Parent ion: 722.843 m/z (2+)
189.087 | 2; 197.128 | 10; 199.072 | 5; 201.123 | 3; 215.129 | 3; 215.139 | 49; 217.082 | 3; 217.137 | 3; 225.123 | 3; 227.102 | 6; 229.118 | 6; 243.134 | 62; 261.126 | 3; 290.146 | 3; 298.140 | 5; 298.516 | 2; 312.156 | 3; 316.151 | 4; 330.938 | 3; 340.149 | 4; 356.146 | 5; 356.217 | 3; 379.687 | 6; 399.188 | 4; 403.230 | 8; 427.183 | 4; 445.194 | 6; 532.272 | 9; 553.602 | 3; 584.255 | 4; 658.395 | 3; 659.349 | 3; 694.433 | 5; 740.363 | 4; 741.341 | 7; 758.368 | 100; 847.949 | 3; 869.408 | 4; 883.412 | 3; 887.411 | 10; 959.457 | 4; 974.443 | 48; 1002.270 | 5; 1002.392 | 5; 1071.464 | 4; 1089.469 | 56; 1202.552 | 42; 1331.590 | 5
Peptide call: LEIDSEPEELDR
Confidence: 0.99
PTMs: none
Formula: C60H97N15O26
Bond coverage: 9 of 11
From protein: Probable chaperone protein ClpB 2 (clpB2, Q8KA87)
Protein positions: 406-417
Residues whose order the peaks leave open: P7-E8, D11-R12
Labelled peaks:
189.087 | 2 int(SE-CO); 197.128 | 10 n/a; 199.072 | 5 int(SE-H2O); 201.123 | 3 int(ID-CO); 215.129 | 3 n/a; 215.139 | 49 a2; 217.082 | 3 int(SE); 217.137 | 3 n/a; 225.123 | 3 b2-H2O; 227.102 | 6 int(EP); 229.118 | 6 int(ID); 243.134 | 62 b2; 261.126 | 3 n/a; 290.146 | 3 y2; 298.140 | 5 int(IDS-H2O); 298.516 | 2 n/a; 312.156 | 3 n/a; 316.151 | 4 int(IDS); 330.938 | 3 n/a; 340.149 | 4 n/a; 356.146 | 5 int(EPE); 356.217 | 3 b3; 379.687 | 6 y6^2; 399.188 | 4 n/a; 403.230 | 8 y3; 427.183 | 4 n/a; 445.194 | 6 int(EIDS); 532.272 | 9 y4; 553.602 | 3 n/a; 584.255 | 4 int(PEELD); 658.395 | 3 n/a; 659.349 | 3 n/a; 694.433 | 5 n/a; 740.363 | 4 y6-H2O; 741.341 | 7 y6-NH3; 758.368 | 100 y6; 847.949 | 3 n/a; 869.408 | 4 n/a; 883.412 | 3 n/a; 887.411 | 10 y7; 959.457 | 4 n/a; 974.443 | 48 y8; 1002.270 | 5 n/a; 1002.392 | 5 n/a; 1071.464 | 4 y9-H2O; 1089.469 | 56 y9; 1202.552 | 42 y10; 1331.590 | 5 y11

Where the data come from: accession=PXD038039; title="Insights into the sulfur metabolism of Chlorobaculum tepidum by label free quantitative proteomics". The sample is from Chlorobaculum tepidum TLS. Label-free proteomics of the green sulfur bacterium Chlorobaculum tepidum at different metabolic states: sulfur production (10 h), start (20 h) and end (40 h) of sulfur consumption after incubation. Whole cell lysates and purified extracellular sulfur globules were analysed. Protein digestion was performed with trypsin. How were the ions fragmented? By HCD.